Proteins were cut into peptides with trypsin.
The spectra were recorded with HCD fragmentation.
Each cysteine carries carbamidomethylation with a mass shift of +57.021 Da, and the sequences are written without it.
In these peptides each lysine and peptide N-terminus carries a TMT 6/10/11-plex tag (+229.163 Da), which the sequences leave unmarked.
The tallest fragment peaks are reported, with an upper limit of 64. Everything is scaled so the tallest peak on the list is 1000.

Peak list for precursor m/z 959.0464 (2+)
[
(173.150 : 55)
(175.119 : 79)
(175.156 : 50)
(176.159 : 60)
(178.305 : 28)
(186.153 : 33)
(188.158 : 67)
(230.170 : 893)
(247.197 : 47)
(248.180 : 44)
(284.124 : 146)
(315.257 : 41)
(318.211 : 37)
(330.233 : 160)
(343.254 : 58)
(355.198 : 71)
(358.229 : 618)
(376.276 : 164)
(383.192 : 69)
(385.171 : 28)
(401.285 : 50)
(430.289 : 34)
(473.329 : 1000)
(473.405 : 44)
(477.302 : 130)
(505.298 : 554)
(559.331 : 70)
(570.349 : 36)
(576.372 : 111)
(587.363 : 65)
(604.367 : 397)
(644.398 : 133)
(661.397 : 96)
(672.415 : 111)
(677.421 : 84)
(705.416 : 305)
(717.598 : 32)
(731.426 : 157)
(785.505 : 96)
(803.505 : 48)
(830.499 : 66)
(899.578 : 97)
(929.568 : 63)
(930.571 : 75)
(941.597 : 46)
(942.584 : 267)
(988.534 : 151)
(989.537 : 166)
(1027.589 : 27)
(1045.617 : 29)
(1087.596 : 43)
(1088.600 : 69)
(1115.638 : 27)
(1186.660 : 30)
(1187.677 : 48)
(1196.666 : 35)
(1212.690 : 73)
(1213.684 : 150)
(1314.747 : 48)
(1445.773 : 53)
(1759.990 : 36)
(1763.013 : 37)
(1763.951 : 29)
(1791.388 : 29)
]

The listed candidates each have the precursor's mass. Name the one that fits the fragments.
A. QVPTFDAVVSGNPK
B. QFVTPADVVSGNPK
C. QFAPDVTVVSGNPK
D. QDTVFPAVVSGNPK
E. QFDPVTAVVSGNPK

B = QFVTPADVVSGNPK.

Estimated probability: 0.99
Peak identities:
- 376.276: y1
- 473.329: y2
- 587.363: y3
- 644.398: y4
- 731.426: y5
- 830.499: y6
- 929.568: y7
- 1115.638: y9
- 1212.690: y10
- 358.229: b1
- 505.298: b2
- 604.367: b3
- 705.416: b4
- 988.534: b7
- 1087.596: b8
- 1186.660: b9
- 570.349: y3-NH3
- 330.233: a1
- 477.302: a2
- 576.372: a3
- 677.421: a4
- 284.124: int. PAD
- 383.192: int. PADV
- 385.171: int. TPAD
- 230.170: tag ion
- 989.537: b7+i